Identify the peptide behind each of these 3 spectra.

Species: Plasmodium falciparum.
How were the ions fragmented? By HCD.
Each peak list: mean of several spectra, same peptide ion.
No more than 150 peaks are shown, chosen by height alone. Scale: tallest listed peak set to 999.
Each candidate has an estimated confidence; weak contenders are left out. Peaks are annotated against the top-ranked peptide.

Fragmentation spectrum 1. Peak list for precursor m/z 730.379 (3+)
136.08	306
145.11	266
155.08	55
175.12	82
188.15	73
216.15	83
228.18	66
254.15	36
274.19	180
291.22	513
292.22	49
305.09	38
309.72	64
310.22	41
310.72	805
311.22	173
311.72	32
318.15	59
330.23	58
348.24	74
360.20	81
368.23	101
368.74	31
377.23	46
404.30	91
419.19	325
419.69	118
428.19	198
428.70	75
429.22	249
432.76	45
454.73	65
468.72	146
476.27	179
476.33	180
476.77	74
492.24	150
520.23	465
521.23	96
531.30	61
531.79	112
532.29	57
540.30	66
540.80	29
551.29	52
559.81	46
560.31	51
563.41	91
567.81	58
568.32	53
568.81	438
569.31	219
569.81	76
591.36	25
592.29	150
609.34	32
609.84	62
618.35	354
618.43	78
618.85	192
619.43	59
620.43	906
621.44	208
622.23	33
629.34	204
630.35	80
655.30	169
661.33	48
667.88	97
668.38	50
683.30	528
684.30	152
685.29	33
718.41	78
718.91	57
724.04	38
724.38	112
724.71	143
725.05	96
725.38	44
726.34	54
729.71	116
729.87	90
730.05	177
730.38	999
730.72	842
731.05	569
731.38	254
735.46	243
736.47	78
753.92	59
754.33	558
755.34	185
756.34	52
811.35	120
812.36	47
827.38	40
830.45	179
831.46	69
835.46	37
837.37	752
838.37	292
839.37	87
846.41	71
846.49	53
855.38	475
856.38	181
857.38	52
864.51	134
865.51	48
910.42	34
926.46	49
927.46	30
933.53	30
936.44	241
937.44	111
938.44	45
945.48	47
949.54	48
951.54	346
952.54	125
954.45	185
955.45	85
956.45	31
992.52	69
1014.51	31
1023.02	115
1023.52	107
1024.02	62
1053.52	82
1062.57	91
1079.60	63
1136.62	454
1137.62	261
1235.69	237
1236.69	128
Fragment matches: 291.22 [y1 +K[+144.1021]]; 563.41 [y2 +K[+144.1021]]; 620.43 [y3 +G]; 310.72 [y3^2+]; 735.46 [y4 +D]; 368.23 [y4^2+]; 864.51 [y5 +E]; 432.76 [y5^2+]; 951.54 [y6 +S]; 476.27 [y6^2+]; 1079.60 [y7 +Q]; 540.30 [y7^2+]; 1136.62 [y8 +G]; 568.81 [y8^2+]; 1235.69 [y9 +V]; 618.35 [y9^2+]; 667.88 [y10^2+ +V]; 718.41 [y11^2+ +T]; 753.92 [y12^2+ +A]; 835.46 [y13^2+ +Y]; 216.15 [b1 +[+144.1021]-A]; 360.20 [b3 +SG]; 520.23 [b4 +C[+57.0215]]; 683.30 [b5 +Y]; 754.33 [b6 +A]; 855.38 [b7 +T]; 954.45 [b8 +V]; 1053.52 [b9 +V]; 274.19 [y1-17]; 846.49 [y5-18]; 933.53 [y6-18]; 1062.57 [y7-17]; 531.30 [y7-18^2+]; 531.79 [y7-17^2+]; 559.81 [y8-18^2+]; 609.34 [y9-18^2+]; 609.84 [y9-17^2+]; 837.37 [b7-18]; 936.44 [b8-18]; 188.15 [a1]; 492.24 [a4]; 655.30 [a5]; 726.34 [a6]; 827.38 [a7]; 926.46 [a8]; 724.38 [parent-18^3+]; 730.38 [parent^3+]; 305.09 [int. SGC[+57.0215]]; 330.23 [int. GK[+144.1021]]; 136.08 [immonium Y]; 145.11 [whole tag]; 292.22 [y1 isotope]; 311.22 [y3^2+ isotope]; 311.72 [y3^2+ 2nd isotope]; 368.74 [y4^2+ isotope]; 476.77 [y6^2+ isotope]; 521.23 [b4 isotope]; 532.29 [y7-17^2+ isotope]; 540.80 [y7^2+ isotope]; 560.31 [y8-18^2+ isotope]; 569.31 [y8^2+ isotope]; 569.81 [y8^2+ 2nd isotope]; 618.85 [y9^2+ isotope]; 621.44 [y3 isotope]; 668.38 [y10^2+ isotope]; 684.30 [b5 isotope]; 685.29 [b5 2nd isotope]; 718.91 [y11^2+ isotope]; 724.71 [parent-18^3+ isotope]; 725.05 [parent-18^3+ 2nd isotope]; 725.38 [parent-18^3+ 3rd isotope]; 730.72 [parent^3+ isotope]; 731.05 [parent^3+ 2nd isotope]; 731.38 [parent^3+ 3rd isotope]; 736.47 [y4 isotope]; 755.34 [b6 isotope]; 756.34 [b6 2nd isotope]; 838.37 [b7-18 isotope]; 839.37 [b7-18 2nd isotope]; 856.38 [b7 isotope]; 857.38 [b7 2nd isotope]; 865.51 [y5 isotope]; 927.46 [a8 isotope]; 937.44 [b8-18 isotope]; 938.44 [b8-18 2nd isotope]; 952.54 [y6 isotope]; 955.45 [b8 isotope]; 956.45 [b8 2nd isotope]; 1137.62 [y8 isotope]; 1236.69 [y9 isotope]
Best candidate: [+144.1021]-ASGC[+57.0215]YATVVGQSEDGK[+144.1021]K[+144.1021], near certain, 99%
PTMs: an iTRAQ 4-plex tag on the N-terminus, carbamidomethylation on C4, an iTRAQ 4-plex tag on K16 and an iTRAQ 4-plex tag on K17
Elemental formula: C84[13C]9H153N24[15N]3O31S
Calculated monoisotopic mass: 2188.1160 Da
Intensity explained: 80%

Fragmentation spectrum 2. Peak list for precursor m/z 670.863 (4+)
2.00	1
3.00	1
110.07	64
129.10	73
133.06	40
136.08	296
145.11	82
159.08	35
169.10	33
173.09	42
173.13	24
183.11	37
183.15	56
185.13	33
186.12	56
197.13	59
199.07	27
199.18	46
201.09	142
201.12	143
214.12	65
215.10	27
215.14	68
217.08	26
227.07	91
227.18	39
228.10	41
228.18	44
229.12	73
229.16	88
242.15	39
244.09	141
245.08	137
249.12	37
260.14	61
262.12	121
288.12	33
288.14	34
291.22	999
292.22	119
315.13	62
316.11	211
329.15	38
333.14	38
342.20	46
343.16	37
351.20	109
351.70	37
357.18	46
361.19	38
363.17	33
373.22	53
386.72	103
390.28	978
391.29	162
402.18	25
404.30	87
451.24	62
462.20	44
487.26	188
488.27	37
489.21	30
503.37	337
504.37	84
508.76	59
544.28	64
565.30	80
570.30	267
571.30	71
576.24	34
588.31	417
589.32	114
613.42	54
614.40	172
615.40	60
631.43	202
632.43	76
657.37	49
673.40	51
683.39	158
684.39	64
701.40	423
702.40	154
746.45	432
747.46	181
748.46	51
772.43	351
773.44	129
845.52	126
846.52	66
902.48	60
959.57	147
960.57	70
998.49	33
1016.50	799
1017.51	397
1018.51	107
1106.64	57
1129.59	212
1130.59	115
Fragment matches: 291.22 [y1 +K[+144.1021]]; 390.28 [y2 +V]; 503.37 [y3 +I]; 631.43 [y4 +Q]; 746.45 [y5 +D]; 845.52 [y6 +V]; 959.57 [y7 +N]; 1106.64 [y8 +F]; 260.14 [b1 +[+144.1021]-D]; 373.22 [b2 +L]; 487.26 [b3 +N]; 588.31 [b4 +T]; 701.40 [b5 +L]; 772.43 [b6 +A]; 1016.50 [b8 +ED]; 1129.59 [b9 +L]; 613.42 [y4-18]; 614.40 [y4-17]; 570.30 [b4-18]; 683.39 [b5-18]; 998.49 [b8-18]; 673.40 [a5]; 159.08 [int. GT]; 173.09 [int. AE-28]; 173.13 [int. LS-28]; 183.11 [int. LS-18]; 185.13 [int. LA]; 186.12 [int. NV-28]; 197.13 [int. TL-18]; 199.18 [int. LL-28]; 201.09 [int. AE]; 201.12 [int. LS]; 214.12 [int. NV]; 215.10 [int. VD]; 215.14 [int. TL]; 217.08 [int. ED-28]; 227.07 [int. ED-18]; 227.18 [int. LL]; 229.12 [int. DL]; 242.15 [int. QI]; 244.09 [int. DQ]; 245.08 [int. ED]; 249.12 [int. TF]; 262.12 [int. FN]; 316.11 [int. AED]; 329.15 [int. NVD]; 333.14 [int. SSGT]; 342.20 [int. DLL]; 343.16 [int. VDQ]; 357.18 [int. DQI]; 361.19 [int. FNV]; 363.17 [int. TFN]; 145.11 [whole tag]; 292.22 [y1 isotope]; 391.29 [y2 isotope]; 488.27 [b3 isotope]; 504.37 [y3 isotope]; 571.30 [b4-18 isotope]; 589.32 [b4 isotope]; 615.40 [y4-17 isotope]; 632.43 [y4 isotope]; 684.39 [b5-18 isotope]; 702.40 [b5 isotope]; 747.46 [y5 isotope]; 748.46 [y5 2nd isotope]; 773.44 [b6 isotope]; 846.52 [y6 isotope]; 960.57 [y7 isotope]; 1017.51 [b8 isotope]; 1018.51 [b8 2nd isotope]; 1130.59 [b9 isotope]
Best candidate: [+144.1021]-DLNTLAEDLLSSGTFNVDQIVK[+144.1021], near certain, 99%
PTMs: an iTRAQ 4-plex tag on the N-terminus and an iTRAQ 4-plex tag on K22
Elemental formula: C112[13C]6H194N28[15N]2O40
Calculated monoisotopic mass: 2679.4211 Da
Intensity explained: 86%

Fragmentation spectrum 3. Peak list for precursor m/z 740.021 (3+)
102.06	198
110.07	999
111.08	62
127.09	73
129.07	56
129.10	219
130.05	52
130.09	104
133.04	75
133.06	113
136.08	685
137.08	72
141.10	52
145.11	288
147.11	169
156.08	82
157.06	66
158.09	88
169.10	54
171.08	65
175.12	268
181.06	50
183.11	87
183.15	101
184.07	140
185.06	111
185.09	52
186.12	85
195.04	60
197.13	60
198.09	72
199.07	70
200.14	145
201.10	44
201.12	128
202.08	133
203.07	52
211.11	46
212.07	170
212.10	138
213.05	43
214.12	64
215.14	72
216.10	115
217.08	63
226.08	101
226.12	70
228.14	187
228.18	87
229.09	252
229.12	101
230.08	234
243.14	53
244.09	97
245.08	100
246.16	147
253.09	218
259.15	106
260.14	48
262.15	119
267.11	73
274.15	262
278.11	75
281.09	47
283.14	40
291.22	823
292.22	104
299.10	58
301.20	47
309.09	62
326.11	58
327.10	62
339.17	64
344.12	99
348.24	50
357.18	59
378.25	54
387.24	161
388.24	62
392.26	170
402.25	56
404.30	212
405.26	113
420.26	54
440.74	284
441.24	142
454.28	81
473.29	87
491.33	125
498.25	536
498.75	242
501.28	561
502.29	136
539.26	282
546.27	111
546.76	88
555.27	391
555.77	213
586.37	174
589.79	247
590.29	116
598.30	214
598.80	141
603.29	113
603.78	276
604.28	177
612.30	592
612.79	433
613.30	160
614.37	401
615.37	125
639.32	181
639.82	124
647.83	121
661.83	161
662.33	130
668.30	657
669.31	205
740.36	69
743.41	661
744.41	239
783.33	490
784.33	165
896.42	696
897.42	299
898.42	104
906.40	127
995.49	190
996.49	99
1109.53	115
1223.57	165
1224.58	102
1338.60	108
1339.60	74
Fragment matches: 175.12 [y1 +R]; 262.15 [y2 +S]; 539.26 [y4 +YN]; 668.30 [y5 +E]; 783.33 [y6 +D]; 896.42 [y7 +L]; 1338.60 [y11]; 274.15 [b1 +[+144.1021]-E]; 387.24 [b2 +L]; 501.28 [b3 +N]; 614.37 [b4 +L]; 743.41 [b5 +E]; 440.74 [b6^2+ +H]; 498.25 [b7^2+ +D]; 555.27 [b8^2+ +N]; 612.30 [b9^2+ +N]; 661.83 [b10^2+ +V]; 158.09 [y1-17]; 546.27 [b8-18^2+]; 603.29 [b9-18^2+]; 603.78 [b9-17^2+]; 246.16 [a1]; 473.29 [a3]; 586.37 [a4]; 1109.53 [parent^2+]; 184.07 [int. NS-18]; 186.12 [int. NV-28]; 200.14 [int. LN-28]; 201.10 [int. NN-28]; 201.12 [int. LD-28]; 202.08 [int. NS]; 214.12 [int. NV]; 215.14 [int. LE-28]; 217.08 [int. DE-28]; 228.14 [int. LN]; 229.09 [int. NN]; 229.12 [int. LD]; 230.08 [int. DN]; 243.14 [int. LE]; 245.08 [int. DE]; 253.09 [int. HD]; 267.11 [int. EH]; 278.11 [int. YN]; 339.17 [int. NLE-18]; 344.12 [int. DNN]; 357.18 [int. NLE]; 102.06 [immonium E]; 110.07 [immonium H]; 136.08 [immonium Y]; 145.11 [whole tag]; 111.08 [immonium H isotope]; 137.08 [immonium Y isotope]; 388.24 [b2 isotope]; 441.24 [b6^2+ isotope]; 498.75 [b7^2+ isotope]; 502.29 [b3 isotope]; 546.76 [b8-18^2+ isotope]; 555.77 [b8^2+ isotope]; 604.28 [b9-17^2+ isotope]; 612.79 [b9^2+ isotope]; 613.30 [b9^2+ 2nd isotope]; 615.37 [b4 isotope]; 662.33 [b10^2+ isotope]; 669.31 [y5 isotope]; 744.41 [b5 isotope]; 784.33 [y6 isotope]; 897.42 [y7 isotope]; 898.42 [y7 2nd isotope]; 1339.60 [y11 isotope]
Best candidate: [+144.1021]-ELNLEHDNNVLDEYNSR, near certain, 99%
PTMs: an iTRAQ 4-plex tag on the N-terminus
Elemental formula: C90[13C]3H144N27[15N]O35
Calculated monoisotopic mass: 2217.0420 Da
Intensity explained: 69%